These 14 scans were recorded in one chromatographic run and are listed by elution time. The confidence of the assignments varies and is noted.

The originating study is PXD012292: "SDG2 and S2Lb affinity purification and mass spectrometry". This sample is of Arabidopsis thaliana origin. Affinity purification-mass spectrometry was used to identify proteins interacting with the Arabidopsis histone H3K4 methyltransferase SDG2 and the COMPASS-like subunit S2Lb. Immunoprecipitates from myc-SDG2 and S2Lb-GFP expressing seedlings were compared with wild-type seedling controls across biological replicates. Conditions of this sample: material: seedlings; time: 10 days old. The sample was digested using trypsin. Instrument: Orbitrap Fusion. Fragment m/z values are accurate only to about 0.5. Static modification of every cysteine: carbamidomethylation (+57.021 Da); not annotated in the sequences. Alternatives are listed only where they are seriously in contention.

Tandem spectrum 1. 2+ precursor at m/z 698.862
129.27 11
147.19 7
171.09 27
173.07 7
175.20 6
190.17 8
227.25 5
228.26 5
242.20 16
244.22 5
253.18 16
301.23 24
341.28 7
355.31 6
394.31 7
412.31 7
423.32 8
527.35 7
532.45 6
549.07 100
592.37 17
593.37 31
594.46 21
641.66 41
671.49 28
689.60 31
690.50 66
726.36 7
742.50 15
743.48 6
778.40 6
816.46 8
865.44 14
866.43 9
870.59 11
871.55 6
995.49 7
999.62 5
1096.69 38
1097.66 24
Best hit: N(deam)GQPEQAPLRGTK, 99%
Annotated peaks: y1-H2O at 129.27, y1 at 147.19, b2 at 173.07, b3 at 301.23, b5 at 527.35, y10 2+ at 549.07, y12 2+ at 641.66, y6 at 671.49, prec-H2O 2+ at 689.60, b7 at 726.36, y7 at 742.50, y7 isotope at 743.48, y8 at 870.59, y8 isotope at 871.55, y9 at 999.62, y10 at 1096.69, y10 isotope at 1097.66

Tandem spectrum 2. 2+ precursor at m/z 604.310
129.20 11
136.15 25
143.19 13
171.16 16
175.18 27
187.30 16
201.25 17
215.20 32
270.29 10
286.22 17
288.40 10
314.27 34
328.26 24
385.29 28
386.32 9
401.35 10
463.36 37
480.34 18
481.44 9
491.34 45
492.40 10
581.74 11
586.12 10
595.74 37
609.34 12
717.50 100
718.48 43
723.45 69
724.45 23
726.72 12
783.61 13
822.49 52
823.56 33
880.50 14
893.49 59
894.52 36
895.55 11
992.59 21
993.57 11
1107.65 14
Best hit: VDVAVNEAFSR picked at isotope +1, 99%
Annotated peaks: y1 at 175.18, a2 at 187.30, b2 at 215.20, a3 at 286.22, b3 at 314.27, b4 at 385.29, b4 isotope at 386.32, y4 at 480.34, prec-NH3 2+ at 595.74, y5 at 609.34, y6 at 723.45, y6 isotope at 724.45, y7 at 822.49, y7 isotope at 823.56, y8 at 893.49, y8 isotope at 894.52, y9 at 992.59, y9 isotope at 993.57, y10 at 1107.65

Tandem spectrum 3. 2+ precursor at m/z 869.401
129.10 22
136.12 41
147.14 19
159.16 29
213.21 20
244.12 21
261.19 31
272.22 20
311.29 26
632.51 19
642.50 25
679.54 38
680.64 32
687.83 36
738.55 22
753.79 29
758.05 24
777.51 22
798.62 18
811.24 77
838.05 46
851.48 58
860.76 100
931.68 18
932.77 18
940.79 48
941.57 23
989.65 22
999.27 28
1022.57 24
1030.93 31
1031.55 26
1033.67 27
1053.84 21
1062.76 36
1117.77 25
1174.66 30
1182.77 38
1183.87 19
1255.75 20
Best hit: (ac)-HMDGSGVNTYM(ox)LINK, 30%
Annotated peaks: y1-H2O at 129.10, imm. Y at 136.12, y1 at 147.14, y2-NH3 at 244.12, y2 at 261.19, b2 at 311.29, prec-H2O 2+ at 860.76, y11 at 1255.75

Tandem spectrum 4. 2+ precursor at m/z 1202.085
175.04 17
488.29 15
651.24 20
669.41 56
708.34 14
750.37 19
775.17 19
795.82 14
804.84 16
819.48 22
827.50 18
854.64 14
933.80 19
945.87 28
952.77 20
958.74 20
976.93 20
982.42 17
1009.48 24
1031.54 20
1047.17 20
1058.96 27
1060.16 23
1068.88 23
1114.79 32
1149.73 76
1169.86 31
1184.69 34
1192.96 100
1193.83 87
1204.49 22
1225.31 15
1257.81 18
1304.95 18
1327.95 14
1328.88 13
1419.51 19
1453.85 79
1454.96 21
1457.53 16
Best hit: (ac)-DQSDYVSIPIEGPYKPPHYR, 30%
Annotated peaks: y1 at 175.04, b4 at 488.29, b5 at 651.24, y5 at 669.41, b6 at 750.37, y13-H2O 2+ at 775.17, b7-H2O at 819.48, y14 2+ at 827.50, y16 2+ at 958.74, y9 or y19-H2O 2+ at 1114.79, prec-H2O 2+ at 1192.96, y12 at 1453.85, y12 isotope at 1454.96

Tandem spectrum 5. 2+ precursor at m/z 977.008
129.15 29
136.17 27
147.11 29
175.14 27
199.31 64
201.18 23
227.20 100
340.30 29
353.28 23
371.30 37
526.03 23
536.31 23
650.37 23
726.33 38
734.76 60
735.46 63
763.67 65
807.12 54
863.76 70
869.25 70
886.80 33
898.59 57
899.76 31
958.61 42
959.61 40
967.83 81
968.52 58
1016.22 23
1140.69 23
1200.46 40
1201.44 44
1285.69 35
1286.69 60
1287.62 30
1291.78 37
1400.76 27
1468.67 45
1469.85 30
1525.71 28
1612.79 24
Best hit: ILLSGPSGSEIYQEM(ox)LAK picked at isotope +1, 90%
Annotated peaks: y1-H2O at 129.15, imm. Y at 136.17, y1 at 147.11, a2 at 199.31, y2-NH3 at 201.18, b2 at 227.20, b3 at 340.30, b7-H2O at 650.37, y13 2+ at 734.76, y6 at 735.46, y14 2+ at 763.67, y15 2+ at 807.12, y16 2+ at 863.76, y7 at 898.59, y7 isotope at 899.76, prec-H2O 2+ at 967.83, y9 at 1140.69, y13 at 1468.67, y13 isotope at 1469.85, y14 at 1525.71, y15 at 1612.79

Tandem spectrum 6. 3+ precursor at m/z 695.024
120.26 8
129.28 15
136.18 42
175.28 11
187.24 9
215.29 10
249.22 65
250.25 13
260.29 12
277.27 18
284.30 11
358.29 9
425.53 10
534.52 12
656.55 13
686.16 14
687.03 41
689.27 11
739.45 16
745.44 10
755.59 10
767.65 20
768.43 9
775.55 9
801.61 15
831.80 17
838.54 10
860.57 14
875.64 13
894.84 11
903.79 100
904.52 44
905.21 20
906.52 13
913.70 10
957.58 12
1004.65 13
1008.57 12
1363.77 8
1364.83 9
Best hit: YIGSGAGLGSEALMELETKR picked at isotope +1, 90%
Annotated peaks: imm. Y at 136.18, y1 at 175.28, a2 at 249.22, b2 at 277.27, y14 2+ at 767.65, y6 or b16 2+ at 775.55, y16 2+ at 831.80, y18 2+ at 903.79, y7 at 906.52, y12 at 1363.77, y12 isotope at 1364.83

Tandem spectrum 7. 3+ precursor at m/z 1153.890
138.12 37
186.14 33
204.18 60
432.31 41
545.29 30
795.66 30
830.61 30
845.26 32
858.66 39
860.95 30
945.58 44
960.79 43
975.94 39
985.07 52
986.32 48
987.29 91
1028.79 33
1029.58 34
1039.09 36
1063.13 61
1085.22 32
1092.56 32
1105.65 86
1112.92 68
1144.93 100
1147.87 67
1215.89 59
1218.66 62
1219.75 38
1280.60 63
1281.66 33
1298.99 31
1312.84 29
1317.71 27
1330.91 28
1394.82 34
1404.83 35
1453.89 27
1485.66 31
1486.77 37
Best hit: IVNSVVMDHATIGDGCSIQGSVICSNAQLQER picked at isotope +1, 85%
Annotated peaks: y3 at 432.31, y4 at 545.29, y14 2+ at 795.66, y7 or b8 at 858.66, y8 at 945.58, y17 2+ at 975.94, y9 at 1105.65, prec-H2O 3+ at 1147.87, y10 at 1218.66, y10 isotope at 1219.75, y11 at 1317.71, y12 at 1404.83

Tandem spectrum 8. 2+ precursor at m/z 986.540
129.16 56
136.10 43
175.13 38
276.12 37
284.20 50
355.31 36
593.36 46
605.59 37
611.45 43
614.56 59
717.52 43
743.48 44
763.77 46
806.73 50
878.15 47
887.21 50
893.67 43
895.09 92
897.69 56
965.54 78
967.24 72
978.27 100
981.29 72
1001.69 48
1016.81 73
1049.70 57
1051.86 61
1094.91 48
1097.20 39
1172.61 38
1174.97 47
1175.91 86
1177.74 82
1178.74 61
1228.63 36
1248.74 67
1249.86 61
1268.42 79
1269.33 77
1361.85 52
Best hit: (ac)-LQAQGALAGASTTSSVVAAVK, 35%
Annotated peaks: y1-H2O at 129.16, b2 at 284.20, b3 at 355.31, b6-H2O at 593.36, b6 at 611.45, y11 at 1049.70, y13 at 1177.74, y13 isotope at 1178.74, y14 at 1248.74, y14 isotope at 1249.86, y15 at 1361.85

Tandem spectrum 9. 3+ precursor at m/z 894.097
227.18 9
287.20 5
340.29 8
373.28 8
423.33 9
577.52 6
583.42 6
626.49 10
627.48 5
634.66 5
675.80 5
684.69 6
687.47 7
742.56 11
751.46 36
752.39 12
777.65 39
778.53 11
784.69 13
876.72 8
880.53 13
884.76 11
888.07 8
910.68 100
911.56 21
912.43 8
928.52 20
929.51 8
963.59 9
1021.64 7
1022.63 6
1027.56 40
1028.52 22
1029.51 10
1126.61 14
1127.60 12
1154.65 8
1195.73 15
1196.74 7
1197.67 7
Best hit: AYHEQLSVPEITNAVFEPASM(ox)MAK picked at isotope +1, 70%; AYHEQLSVPEITN(deam)AVFEPASM(ox)MAK, 10%; AYHEQLSVPEITN(deam)AVFEPASMM(ox)AK, 10%
Annotated peaks (top candidate): y5 at 583.42, b11 2+ at 634.66, y7 at 751.46, y7 isotope at 752.39, b14 2+ at 777.65, y16 2+ at 876.72, y8 at 880.53, prec-H2O 3+ at 888.07, b8 at 928.52, b8 isotope at 929.51, y9 at 1027.56, y9 isotope at 1028.52, y10 at 1126.61, y10 isotope at 1127.60, b10 or y21 2+ at 1154.65

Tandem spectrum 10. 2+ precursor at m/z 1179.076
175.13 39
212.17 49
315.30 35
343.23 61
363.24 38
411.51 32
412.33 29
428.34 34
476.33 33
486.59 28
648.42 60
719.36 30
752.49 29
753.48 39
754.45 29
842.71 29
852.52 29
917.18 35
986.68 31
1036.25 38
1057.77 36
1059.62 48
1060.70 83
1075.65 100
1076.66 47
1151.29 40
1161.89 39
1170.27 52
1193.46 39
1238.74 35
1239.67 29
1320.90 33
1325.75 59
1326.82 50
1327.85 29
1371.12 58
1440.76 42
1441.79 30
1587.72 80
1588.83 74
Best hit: GTAILNTVFDSYGPW(ox)AGDISTR, 65%; GTAILNTVFDSYGP(ox)WAGDISTR, 10%
Annotated peaks (top candidate): y1 at 175.13, b3-H2O at 212.17, a4 at 315.30, b4 at 343.23, y3 at 363.24, a5 at 428.34, y4 at 476.33, y6 at 648.42, y7 at 719.36, b8-H2O at 752.49, b8-NH3 at 753.48, y10 at 1075.65, y10 isotope at 1076.66, prec-H2O 2+ at 1170.27, y11 at 1238.74, y11 isotope at 1239.67, y12 at 1325.75, y12 isotope at 1326.82, y13 at 1440.76, y13 isotope at 1441.79, y14 at 1587.72, y14 isotope at 1588.83

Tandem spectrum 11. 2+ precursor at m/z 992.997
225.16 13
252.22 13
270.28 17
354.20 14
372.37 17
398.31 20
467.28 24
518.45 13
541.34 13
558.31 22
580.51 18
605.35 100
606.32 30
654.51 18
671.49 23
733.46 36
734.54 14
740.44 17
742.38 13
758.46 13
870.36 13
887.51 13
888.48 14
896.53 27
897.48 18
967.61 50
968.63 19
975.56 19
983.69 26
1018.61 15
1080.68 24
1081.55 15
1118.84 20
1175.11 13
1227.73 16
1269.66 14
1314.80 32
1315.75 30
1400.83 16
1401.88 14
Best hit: (ac)-QVQCISFIAYKPPSFTG, 85%
Annotated peaks: b2-H2O at 252.22, b2 at 270.28, b3 at 398.31, b4-NH3 at 541.34, b4 at 558.31, y6 at 605.35, y6 isotope at 606.32, b5-NH3 at 654.51, b5 at 671.49, y7 at 733.46, y7 isotope at 734.54, b6-H2O at 740.44, b6 at 758.46, b7-H2O at 887.51, b7-NH3 at 888.48, y8 at 896.53, y8 isotope at 897.48, y9 at 967.61, y9 isotope at 968.63, b8 at 1018.61, y10 at 1080.68, y10 isotope at 1081.55, y11 at 1227.73, y12 at 1314.80, y12 isotope at 1315.75

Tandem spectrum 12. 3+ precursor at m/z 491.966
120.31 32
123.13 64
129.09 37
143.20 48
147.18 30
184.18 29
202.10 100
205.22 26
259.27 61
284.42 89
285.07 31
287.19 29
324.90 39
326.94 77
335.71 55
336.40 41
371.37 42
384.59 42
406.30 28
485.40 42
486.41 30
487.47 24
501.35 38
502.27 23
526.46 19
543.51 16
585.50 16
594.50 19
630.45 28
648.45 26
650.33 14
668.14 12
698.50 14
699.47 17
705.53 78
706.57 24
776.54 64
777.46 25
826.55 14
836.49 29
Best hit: (+26)-FLKPSVAGFLLQK, 70%
Annotated peaks: imm. F at 120.31, y1-H2O at 129.09, y1 at 147.18, a2 at 259.27, b2 at 287.19, y5 2+ at 324.90, y4 at 501.35, y11-H2O 2+ at 585.50, y11 2+ at 594.50, y5-H2O at 630.45, y5 at 648.45, b6 at 698.50, y6 at 705.53, y6 isotope at 706.57, y7 at 776.54, y7 isotope at 777.46, b8 at 826.55

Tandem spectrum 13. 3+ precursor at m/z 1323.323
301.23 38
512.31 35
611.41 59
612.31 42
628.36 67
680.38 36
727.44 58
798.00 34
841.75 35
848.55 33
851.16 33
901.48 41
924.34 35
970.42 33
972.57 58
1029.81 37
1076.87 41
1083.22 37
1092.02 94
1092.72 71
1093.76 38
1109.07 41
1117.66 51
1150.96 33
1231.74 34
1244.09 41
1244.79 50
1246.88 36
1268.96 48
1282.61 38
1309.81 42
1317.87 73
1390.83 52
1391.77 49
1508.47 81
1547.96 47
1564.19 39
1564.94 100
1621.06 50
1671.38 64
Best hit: DLADNVVIICSIENIDPM(ox)GVHTGDSITVAPAQTLTDR picked at isotope +1, 50%; DLADNVVIICSIENIDP(ox)MGVHTGDSITVAPAQTLTDR picked at isotope +1, 5%
Annotated peaks (top candidate): b6 at 628.36, b7 at 727.44, y8 at 901.48, y19 2+ at 970.42, y9 at 972.57, y21 2+ at 1092.02, y29 2+ at 1564.19, y30 2+ at 1621.06

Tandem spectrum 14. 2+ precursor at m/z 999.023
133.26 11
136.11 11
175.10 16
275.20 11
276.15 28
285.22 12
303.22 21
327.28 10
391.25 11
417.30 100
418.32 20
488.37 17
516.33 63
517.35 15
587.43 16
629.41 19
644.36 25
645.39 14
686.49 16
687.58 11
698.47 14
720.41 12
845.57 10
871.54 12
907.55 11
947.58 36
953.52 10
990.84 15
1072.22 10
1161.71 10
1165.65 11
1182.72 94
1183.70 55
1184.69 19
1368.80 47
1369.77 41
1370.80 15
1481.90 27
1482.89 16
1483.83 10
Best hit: (ac)-IFNVLGEPVDNLGPVDTR, 90%
Annotated peaks: y1 at 175.10, a2 at 275.20, y2 at 276.15, b2-H2O at 285.22, b2 at 303.22, y3 at 391.25, b3 at 417.30, b3 isotope at 418.32, a4 at 488.37, b4 at 516.33, b4 isotope at 517.35, y5 at 587.43, b5 at 629.41, y6 at 644.36, b6 at 686.49, y8 at 871.54, prec-NH3 2+ at 990.84, y11-NH3 at 1165.65, y11 at 1182.72, y11 isotope at 1183.70, y13 at 1368.80, y13 isotope at 1369.77, y14 at 1481.90, y14 isotope at 1482.89